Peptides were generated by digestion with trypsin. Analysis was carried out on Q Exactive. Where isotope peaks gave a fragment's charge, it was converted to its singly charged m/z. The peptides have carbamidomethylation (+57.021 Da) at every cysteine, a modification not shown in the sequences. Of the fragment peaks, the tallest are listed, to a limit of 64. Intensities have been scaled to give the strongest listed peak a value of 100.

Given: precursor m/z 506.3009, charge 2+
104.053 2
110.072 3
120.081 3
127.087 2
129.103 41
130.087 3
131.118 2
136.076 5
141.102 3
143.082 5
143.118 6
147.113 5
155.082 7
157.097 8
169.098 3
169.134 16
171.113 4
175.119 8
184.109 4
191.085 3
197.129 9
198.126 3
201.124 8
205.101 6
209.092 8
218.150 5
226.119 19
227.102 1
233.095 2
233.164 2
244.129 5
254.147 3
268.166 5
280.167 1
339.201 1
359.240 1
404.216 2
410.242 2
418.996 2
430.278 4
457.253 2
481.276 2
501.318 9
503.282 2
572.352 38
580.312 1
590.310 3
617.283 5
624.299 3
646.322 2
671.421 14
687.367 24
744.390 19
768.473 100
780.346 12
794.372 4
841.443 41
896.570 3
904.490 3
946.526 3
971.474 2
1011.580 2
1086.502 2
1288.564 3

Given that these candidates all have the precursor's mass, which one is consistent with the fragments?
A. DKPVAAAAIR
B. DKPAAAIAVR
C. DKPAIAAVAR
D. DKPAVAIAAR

Which one? A, DKPVAAAAIR.

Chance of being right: 99%
Labelled peaks: 175.119 y1, 226.119 b2-H2O, 227.102 b2-NH3, 244.129 b2, 268.166 int(PVA), 339.201 int(PVAA), 359.240 y3, 410.242 b9-H2O^2, 430.278 y4, 481.276 int(PVAAAA), 501.318 y5, 572.352 y6, 671.421 y7, 768.473 y8, 896.570 y9